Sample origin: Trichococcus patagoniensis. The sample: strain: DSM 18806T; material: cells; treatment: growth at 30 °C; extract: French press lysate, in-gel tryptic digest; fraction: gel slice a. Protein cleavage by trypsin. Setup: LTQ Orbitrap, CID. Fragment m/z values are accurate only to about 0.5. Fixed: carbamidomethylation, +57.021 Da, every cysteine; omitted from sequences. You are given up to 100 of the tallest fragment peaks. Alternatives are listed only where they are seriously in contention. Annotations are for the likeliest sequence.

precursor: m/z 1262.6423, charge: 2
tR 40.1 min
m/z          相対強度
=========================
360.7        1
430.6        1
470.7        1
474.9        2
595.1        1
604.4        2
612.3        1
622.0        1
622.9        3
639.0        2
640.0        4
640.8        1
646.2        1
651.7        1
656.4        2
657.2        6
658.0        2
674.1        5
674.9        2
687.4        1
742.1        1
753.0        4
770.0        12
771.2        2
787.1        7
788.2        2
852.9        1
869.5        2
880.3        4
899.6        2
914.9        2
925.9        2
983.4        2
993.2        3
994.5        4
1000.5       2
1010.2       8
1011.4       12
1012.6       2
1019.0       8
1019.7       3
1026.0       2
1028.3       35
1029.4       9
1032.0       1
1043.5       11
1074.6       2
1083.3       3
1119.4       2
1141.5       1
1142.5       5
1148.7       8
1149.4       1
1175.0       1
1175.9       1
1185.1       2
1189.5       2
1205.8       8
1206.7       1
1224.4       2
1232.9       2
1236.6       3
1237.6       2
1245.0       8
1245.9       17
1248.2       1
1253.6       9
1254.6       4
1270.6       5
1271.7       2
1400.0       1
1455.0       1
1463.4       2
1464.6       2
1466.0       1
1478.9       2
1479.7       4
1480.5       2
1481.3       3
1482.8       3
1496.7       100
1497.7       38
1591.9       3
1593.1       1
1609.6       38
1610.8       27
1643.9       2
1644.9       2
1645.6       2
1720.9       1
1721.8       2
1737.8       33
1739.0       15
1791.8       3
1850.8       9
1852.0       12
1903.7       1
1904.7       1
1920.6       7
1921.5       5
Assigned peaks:
* 880.3 = y7
* 1043.5 = y8 +Y
* 1142.5 = y9 +V
* 1270.6 = y10 +K
* 1496.7 = y12 +PE
* 1609.6 = y13 +L
* 1737.8 = y14 +K
* 1850.8 = y15 +I
* 1019.0 = y16^2+ +W
* 1148.7 = y18^2+ +MQ
* 1205.8 = y19^2+ +N
* 674.1 = b5
* 787.1 = b6 +I
* 1028.3 = b8 +KL
* 1791.8 = b14
* 1479.7 = y12-NH3
* 657.2 = b5-NH3
* 770.0 = b6-NH3
* 1011.4 = b8-NH3
* 1236.6 = b10-H2O
* 1464.6 = b12-NH3
* 1010.2 = b8-H2O or y16-H2O^2+
* 1253.6 = prec-H2O^2+
* 658.0 = b5-NH3 isotope
* 674.9 = b5 isotope
* 788.2 = b6 isotope
* 1029.4 = b8 isotope
* 1271.7 = y10 isotope
* 1480.5 = y12-NH3 isotope
* 1497.7 = y12 isotope
* 1610.8 = y13 isotope
* 1739.0 = y14 isotope
* 1852.0 = y15 isotope
Best candidate: NNMQWIKLPEKVYFEENSVR (confidence 99%)
Molecular formula: C114H174N30O33S
Theoretical neutral mass: 2523.2580 Da
Mass error: +4.8 ppm
Intensity explained: 74%
Cleavages seen: 12 of 19
Source protein: Aldehyde-alcohol dehydrogenase (C8U37_1337, A0A2T5I843)
Protein positions: 459-478
Species: Trichococcus patagoniensis